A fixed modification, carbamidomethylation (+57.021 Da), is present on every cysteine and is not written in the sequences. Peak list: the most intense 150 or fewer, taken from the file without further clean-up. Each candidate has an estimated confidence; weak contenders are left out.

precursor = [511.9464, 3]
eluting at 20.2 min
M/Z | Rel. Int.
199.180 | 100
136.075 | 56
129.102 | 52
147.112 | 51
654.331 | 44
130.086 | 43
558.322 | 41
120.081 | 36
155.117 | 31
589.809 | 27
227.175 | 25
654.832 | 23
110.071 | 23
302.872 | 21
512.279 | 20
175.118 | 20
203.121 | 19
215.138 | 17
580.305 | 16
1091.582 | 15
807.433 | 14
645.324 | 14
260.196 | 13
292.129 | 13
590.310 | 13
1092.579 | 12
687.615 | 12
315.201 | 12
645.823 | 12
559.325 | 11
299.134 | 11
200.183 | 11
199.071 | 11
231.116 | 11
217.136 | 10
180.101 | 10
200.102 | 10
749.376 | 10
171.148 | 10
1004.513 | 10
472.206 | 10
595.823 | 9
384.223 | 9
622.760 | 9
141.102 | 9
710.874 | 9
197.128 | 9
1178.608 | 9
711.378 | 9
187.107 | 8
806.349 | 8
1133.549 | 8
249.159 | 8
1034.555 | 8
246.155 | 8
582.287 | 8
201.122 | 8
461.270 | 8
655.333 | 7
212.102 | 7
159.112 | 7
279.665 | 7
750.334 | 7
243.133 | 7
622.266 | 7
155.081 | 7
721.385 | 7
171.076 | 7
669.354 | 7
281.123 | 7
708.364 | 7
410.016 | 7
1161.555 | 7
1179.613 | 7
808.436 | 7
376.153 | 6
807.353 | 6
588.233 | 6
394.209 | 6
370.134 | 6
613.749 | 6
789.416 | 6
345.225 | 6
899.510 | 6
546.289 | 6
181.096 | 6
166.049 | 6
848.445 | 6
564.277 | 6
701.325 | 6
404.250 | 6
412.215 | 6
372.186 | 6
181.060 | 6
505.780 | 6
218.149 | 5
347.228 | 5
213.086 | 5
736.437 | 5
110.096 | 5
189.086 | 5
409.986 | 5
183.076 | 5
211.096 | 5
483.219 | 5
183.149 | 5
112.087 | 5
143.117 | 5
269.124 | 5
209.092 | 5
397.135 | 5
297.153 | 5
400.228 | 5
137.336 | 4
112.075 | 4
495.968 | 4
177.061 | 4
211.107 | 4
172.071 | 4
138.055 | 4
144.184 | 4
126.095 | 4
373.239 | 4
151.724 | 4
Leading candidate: no reliable match
Precursor neutral mass: 1532.817 Da

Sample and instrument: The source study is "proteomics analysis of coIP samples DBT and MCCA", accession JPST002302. The specimen is from Mus musculus. The sample: genotype: wild type; treatment: IgG control pull-down. The protease used was trypsin. Spectra from Q Exactive, fragmentation method HCD.